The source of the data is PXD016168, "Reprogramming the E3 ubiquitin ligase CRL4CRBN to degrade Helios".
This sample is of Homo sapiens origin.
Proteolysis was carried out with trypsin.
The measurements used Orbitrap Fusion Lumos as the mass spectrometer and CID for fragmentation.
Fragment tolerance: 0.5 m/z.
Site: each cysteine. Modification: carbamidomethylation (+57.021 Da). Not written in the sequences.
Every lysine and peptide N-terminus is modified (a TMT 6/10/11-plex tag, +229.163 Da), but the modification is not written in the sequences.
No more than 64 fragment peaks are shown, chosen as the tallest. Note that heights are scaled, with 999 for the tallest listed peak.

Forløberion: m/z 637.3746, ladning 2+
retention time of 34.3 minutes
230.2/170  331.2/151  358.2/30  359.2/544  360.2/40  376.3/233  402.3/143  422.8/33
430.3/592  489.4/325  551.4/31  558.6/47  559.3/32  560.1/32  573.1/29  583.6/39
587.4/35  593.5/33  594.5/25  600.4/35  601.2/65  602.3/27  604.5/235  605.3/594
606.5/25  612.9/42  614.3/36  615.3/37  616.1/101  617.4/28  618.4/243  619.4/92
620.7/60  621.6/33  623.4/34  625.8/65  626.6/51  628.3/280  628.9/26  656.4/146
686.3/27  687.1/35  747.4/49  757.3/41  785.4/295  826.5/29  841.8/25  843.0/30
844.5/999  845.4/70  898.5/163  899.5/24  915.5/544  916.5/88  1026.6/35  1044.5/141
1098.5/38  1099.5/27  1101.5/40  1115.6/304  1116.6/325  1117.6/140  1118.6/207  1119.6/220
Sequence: EAPEELK (confidence 99%)
PTMs: only the fixed ones
Precursor error: +1.2 ppm
Matched intensity: 56%
Backbone bonds with an ion: 6 of 6
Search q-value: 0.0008
Protein match: Mediator of RNA polymerase II transcription subunit 13-like (MED13L, Q71F56)
Position in protein: 2085-2091
Neutral mass: 1272.735 Da
Residues the ladder does not order: none
Assigned peaks:
m/z 376.3: y1
m/z 489.4: y2
m/z 618.4: y3
m/z 747.4: y4
m/z 844.5: y5
m/z 422.8: y5²⁺
m/z 915.5: y6
m/z 359.2: b1
m/z 430.3: b2
m/z 656.4: b4
m/z 785.4: b5
m/z 898.5: b6
m/z 358.2: y1-H2O
m/z 600.4: y3-H2O
m/z 826.5: y5-H2O
m/z 331.2: a1
m/z 402.3: a2
m/z 360.2: b1+i
m/z 619.4: y3+i
m/z 845.4: y5+i
m/z 899.5: b6+i
m/z 916.5: y6+i